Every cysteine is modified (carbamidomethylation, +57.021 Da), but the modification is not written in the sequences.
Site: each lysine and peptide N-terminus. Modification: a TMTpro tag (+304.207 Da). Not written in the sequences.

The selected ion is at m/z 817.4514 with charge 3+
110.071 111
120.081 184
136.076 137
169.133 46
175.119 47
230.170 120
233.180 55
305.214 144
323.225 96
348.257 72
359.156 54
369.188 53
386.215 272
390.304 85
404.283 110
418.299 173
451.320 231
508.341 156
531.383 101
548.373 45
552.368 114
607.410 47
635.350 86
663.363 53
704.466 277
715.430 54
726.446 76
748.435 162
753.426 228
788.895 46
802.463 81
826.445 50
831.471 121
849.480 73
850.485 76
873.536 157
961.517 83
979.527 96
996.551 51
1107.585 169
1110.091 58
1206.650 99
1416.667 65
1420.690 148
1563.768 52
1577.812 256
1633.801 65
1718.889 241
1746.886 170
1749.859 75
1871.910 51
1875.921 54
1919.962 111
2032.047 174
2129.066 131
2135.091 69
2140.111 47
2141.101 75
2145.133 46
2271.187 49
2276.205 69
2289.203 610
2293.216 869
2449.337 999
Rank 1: no peptide assigned
Measured neutral mass: 2449.332 Da

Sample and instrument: Sample source (organism): Rattus norvegicus. Sample conditions: material: hippocampus; time: young adult (8 weeks old at start); tmt mix: ethanol gavage and water gavage rats; fraction: 21. The protease used was trypsin. MS/MS acquired on Q Exactive HF.